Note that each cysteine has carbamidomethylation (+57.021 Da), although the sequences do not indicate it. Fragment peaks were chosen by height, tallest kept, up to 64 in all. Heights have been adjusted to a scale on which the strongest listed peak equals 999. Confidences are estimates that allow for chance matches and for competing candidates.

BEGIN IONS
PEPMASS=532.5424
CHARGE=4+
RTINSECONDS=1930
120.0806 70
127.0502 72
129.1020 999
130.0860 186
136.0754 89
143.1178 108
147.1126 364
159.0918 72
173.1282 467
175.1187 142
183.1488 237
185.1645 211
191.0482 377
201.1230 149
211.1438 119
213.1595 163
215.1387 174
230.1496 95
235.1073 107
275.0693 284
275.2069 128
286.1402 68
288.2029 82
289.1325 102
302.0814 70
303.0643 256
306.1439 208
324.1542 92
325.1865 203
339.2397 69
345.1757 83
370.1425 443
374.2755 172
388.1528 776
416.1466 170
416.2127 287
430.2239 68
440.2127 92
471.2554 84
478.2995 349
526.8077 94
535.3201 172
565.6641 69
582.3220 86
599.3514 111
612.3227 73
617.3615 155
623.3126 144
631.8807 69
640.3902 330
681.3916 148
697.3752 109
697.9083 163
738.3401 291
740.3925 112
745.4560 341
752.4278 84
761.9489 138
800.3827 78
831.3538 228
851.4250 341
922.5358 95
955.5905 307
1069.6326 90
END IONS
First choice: (+43.01)-M(+15.99)EIATKDPLNPIKQDVKK
Reliability: very strong
Close rivals: none found
Mods: carbamylation on the N-terminus and oxidation on M1
Share of listed intensity explained: 49%
Residues the ladder does not order: E2-I3, A4-T5, P8-L9, P11-I12, Q14-D15
Assignments: y1 (147.1126); y2 (275.2069); y3 (374.2755); y5 (617.3615); y6 (745.4560); y8 (955.5905); y8^2+ (478.2995); y9 (1069.6326); y9^2+ (535.3201); y11^2+ (640.3902); y12^2+ (697.9083); y13^2+ (761.9489); y15^3+ (565.6641); b1 (191.0482); y1-18 (129.1020); y1-17 (130.0860); y5-18 (599.3514); y9-17^2+ (526.8077); y11-17^2+ (631.8807); b2-18 (302.0814); b4-64 (440.2127); b7-17 (831.3538); internal-PLN (325.1865); internal-PIK (339.2397); internal-TKD (345.1757); internal-ATKD (416.2127); internal-KQDV (471.2554); internal-PIKQD (582.3220); internal-PIKQDV (681.3916)

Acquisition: The material is from Homo sapiens. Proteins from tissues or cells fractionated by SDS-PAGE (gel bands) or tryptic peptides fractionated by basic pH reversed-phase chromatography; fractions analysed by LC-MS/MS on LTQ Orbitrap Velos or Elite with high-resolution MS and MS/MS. Proteolysis: trypsin. Fragmentation by HCD.